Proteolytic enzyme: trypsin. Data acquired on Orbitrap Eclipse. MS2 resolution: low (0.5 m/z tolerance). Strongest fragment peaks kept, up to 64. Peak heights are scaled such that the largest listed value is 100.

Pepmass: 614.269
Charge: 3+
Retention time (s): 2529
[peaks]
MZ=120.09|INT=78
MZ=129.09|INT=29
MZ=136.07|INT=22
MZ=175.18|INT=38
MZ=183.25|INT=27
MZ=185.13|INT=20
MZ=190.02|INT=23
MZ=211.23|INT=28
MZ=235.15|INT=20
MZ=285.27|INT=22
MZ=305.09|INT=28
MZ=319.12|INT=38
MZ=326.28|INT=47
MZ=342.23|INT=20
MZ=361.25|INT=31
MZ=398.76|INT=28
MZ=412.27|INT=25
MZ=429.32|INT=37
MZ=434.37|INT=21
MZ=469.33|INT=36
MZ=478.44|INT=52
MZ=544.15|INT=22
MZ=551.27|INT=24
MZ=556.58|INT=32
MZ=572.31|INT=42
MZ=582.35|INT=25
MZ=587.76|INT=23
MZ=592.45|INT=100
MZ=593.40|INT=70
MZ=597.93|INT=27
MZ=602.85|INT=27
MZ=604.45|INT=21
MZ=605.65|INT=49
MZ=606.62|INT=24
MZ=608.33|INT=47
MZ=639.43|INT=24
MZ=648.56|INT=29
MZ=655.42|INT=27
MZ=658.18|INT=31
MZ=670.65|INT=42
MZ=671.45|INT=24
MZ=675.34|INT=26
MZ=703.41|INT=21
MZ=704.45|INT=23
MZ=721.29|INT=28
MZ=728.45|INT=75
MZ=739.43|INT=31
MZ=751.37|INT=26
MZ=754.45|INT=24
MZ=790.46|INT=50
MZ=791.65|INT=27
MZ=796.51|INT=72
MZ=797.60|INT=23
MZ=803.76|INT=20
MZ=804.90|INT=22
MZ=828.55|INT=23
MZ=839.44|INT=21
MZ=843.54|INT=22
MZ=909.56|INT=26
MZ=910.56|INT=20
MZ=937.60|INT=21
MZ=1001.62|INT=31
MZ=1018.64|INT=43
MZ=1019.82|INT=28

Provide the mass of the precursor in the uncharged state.
Result 1839.785 Da; calc: (m/z − 1.00728) × 3.

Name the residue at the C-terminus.
R, arginine.

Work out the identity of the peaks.
175.18 y1 +R | 434.37 y3 +VC[Carbamidomethyl] | 592.45 y5 +GT | 739.43 y6 +M[Oxidation] | 285.27 b2 +M[Oxidation]H | 342.23 b3 +G | 608.33 b5 +HE | 361.25 b6++ +L | 478.44 b8++ +FS | 704.45 b12++ | 556.58 b14+++ +VC[Carbamidomethyl] | 703.41 b6-H2O | 721.29 b6 or y6-H2O | 120.09 immonium F

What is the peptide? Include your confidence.
#1 M[Oxidation]HGHELFSFM[Oxidation]GTVC[Carbamidomethyl]R 99%